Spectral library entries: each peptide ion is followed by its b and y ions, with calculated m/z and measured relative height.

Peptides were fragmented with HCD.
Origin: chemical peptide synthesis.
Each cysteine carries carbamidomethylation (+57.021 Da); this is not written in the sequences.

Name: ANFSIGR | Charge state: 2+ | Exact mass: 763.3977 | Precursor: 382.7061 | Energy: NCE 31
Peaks
175.119 24 [y1]
186.087 57 [b2]
232.140 71 [y2]
290.166 1 [y5²⁺]
333.156 4 [b3]
345.224 60 [y3]
432.257 100 [y4]
579.325 92 [y5]
693.368 12 [y6]

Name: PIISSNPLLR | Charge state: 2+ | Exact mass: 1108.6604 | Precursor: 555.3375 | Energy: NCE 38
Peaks
175.119 17 [y1]
211.144 62 [b2]
288.203 2 [y2]
324.228 6 [b3]
401.287 1 [y3]
411.260 2 [b4]
498.340 15 [y4]
612.383 5 [y5]
699.415 15 [y6]
786.447 63 [y7]
899.531 100 [y8]
1012.615 18 [y9]

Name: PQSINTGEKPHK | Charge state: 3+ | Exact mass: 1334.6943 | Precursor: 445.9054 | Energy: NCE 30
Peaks
147.113 76 [y1]
226.119 95 [b2]
313.151 29 [b3]
381.224 69 [y3]
455.741 39 [y8²⁺]
540.278 46 [b5]
555.799 100 [y10²⁺]
619.828 46 [y11²⁺]
695.383 48 [y6]
796.431 34 [y7]
910.474 40 [y8]

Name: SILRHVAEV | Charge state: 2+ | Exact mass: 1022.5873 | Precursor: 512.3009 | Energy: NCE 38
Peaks
118.086 9 [y1]
201.123 9 [b2]
247.129 2 [y2]
304.187 25 [b5²⁺]
314.207 1 [b3]
318.166 1 [y3]
353.722 19 [b6²⁺]
389.240 13 [b7²⁺]
453.761 4 [b8²⁺]
468.785 1 [y8²⁺]
470.309 33 [b4]
554.293 2 [y5]
607.367 100 [b5]
706.436 16 [b6]
710.394 5 [y6]
777.473 12 [b7]
823.478 17 [y7]
906.516 6 [b8]
936.562 1 [y8]

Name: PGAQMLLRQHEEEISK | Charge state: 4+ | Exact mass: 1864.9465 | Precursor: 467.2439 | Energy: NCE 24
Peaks
147.113 54 [y1]
155.081 8 [b2]
234.145 18 [y2]
347.229 9 [y3]
354.177 9 [b4]
378.206 7 [b10³⁺]
461.253 40 [y11³⁺]
464.235 18 [b12³⁺]
476.271 6 [y4]
485.218 7 [b5]
498.276 11 [b9²⁺]
504.933 6 [y12³⁺]
507.249 27 [b13³⁺]
544.944 14 [b14³⁺]
547.619 8 [y13³⁺]
566.806 20 [b10²⁺]
571.298 38 [y14³⁺]
573.954 15 [b15³⁺]
578.291 13 [y9²⁺]
590.305 100 [y15³⁺]
605.314 18 [y5]
631.327 7 [b11²⁺]
634.833 32 [y10²⁺]
691.375 7 [y11²⁺]
734.357 15 [y6]
756.896 14 [y12²⁺]
760.370 20 [b13²⁺]
820.925 7 [y13²⁺]